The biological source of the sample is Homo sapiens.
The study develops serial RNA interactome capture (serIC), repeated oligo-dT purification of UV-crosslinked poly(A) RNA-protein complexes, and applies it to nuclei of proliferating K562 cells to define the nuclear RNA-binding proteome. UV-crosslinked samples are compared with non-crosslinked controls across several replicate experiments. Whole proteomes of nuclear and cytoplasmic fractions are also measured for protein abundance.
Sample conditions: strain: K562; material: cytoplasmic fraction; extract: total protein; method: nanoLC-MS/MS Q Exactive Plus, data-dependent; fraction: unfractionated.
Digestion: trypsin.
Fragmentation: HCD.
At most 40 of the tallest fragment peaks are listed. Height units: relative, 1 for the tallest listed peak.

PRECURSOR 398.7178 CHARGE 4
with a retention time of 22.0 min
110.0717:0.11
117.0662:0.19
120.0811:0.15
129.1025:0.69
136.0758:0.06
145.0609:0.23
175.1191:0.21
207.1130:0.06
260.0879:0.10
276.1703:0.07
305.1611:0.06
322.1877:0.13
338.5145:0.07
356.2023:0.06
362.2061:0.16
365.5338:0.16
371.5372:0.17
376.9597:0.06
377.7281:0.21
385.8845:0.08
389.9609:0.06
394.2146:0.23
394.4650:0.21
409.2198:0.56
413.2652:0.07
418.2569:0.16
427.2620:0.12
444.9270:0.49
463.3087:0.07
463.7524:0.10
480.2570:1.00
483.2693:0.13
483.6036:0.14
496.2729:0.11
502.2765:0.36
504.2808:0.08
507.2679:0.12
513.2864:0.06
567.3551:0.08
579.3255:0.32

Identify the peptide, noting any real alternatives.
SGDHRGKFKVASFR
ID confidence: confident, 99%

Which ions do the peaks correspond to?
- immonium H, 110.0717
- a2, 117.0662
- immonium F, 120.0811
- b2, 145.0609
- y1, 175.1191
- b3, 260.0879
- int KF, 276.1703
- y2-NH3, 305.1611
- y2, 322.1877
- b9³⁺, 338.5145
- b10³⁺, 371.5372
- y13⁴⁺, 376.9597
- precursor-H2O⁴⁺, 394.2146
- precursor-NH3⁴⁺, 394.4650
- y3, 409.2198
- y11³⁺, 444.9270
- y4, 480.2570
- y12³⁺, 483.2693
- y12³⁺ M+1, 483.6036
- y13³⁺, 502.2765
- b9²⁺, 507.2679
- y5, 579.3255